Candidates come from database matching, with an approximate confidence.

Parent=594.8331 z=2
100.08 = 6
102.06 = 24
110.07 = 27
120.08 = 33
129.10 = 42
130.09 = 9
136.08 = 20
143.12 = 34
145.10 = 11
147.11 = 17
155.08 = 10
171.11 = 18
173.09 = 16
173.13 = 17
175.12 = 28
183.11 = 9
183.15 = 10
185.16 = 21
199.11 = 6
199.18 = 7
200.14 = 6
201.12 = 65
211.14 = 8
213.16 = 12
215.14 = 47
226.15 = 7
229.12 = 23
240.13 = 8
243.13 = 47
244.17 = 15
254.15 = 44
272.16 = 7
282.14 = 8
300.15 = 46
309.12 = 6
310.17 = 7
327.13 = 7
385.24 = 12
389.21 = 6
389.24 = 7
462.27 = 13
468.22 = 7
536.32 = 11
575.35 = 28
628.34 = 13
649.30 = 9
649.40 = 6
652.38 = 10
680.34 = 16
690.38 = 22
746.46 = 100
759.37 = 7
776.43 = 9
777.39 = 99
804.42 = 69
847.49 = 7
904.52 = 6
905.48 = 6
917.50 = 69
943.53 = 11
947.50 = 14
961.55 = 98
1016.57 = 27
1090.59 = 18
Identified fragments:
m/z 145.10: a2
m/z 155.08: b2-H2O
m/z 173.09: b2
m/z 175.12: y1
m/z 244.17: a3
m/z 254.15: b3-H2O
m/z 272.16: b3
m/z 385.24: b4
m/z 462.27: y4
m/z 575.35: y5
m/z 690.38: y6
m/z 804.42: y7
m/z 917.50: y8
m/z 1016.57: y9
Possible identities:
1) ATVLNDLSSLR (99%)
Formula: C50H89N15O18; Precursor mass error: +0.5 ppm; Share of listed intensity explained: 26%; Bonds covered: 7 of 10; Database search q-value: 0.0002; Precursor neutral mass: 1187.652 Da

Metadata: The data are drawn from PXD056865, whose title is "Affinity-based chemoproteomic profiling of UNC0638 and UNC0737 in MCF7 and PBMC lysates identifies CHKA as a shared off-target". Species sampled: Homo sapiens. Affinity-based chemoproteomics was used to find protein targets of the G9a/GLP inhibitor UNC0638 and its inactive control UNC0737. A biotinylated UNC0638 analogue on streptavidin beads enriched binders from MCF7 or PBMC lysates pre-incubated with DMSO, UNC0638 or UNC0737 as competitors. Conditions of this sample: strain: MCF7; material: whole cell lysate; extract: affinity pull-down on immobilised UNC0965 (biotinylated UNC0638). The peptides result from digestion with trypsin. Spectra were acquired on Q Exactive. Multiply charged fragments may be listed at their singly charged m/z, since the data were charge-deconvoluted.